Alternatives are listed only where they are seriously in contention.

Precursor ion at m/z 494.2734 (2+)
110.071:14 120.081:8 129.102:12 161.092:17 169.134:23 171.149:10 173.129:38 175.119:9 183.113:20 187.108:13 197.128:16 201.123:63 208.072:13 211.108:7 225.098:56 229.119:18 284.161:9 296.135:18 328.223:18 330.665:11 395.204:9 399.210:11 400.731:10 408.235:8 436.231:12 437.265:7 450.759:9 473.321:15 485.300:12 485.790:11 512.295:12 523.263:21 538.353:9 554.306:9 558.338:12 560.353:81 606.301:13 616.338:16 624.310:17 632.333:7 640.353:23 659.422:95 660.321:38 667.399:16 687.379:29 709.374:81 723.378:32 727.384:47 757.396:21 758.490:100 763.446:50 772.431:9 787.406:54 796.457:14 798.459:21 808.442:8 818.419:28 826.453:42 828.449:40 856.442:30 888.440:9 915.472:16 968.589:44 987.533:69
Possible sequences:
* SHAVQHPVL	99%
Elemental formula: C44H70N14O12
Calculated mass: 986.5298 Da
Bond coverage: 7 of 8
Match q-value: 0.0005
Protein match: Folliculin-interacting protein 1 (FNIP1, Q8TF40)
Precursor neutral mass: 986.532 Da
Order not shown by the fragments: P7-V8
Peak annotations: 328.223 y3; 763.446 y7; 450.759 y8²⁺; 225.098 b2; 296.135 b3; 395.204 b4; 523.263 b5; 660.321 b6; 330.665 b6²⁺; 856.442 b8; 828.449 a8; 987.533 precursor; 110.071 H immonium
Probable co-eluting peptide: EVVVSGKLR, charge 2, m/z 493.80; its peaks: 175.119 y1; 229.119 b2; 473.321 y4; 560.353 y5; 659.422 y6; 758.490 y7

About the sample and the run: In terms of species, the sample is from Homo sapiens. The peptides were not produced by a protease digestion step. Instrument used: Orbitrap Ascend.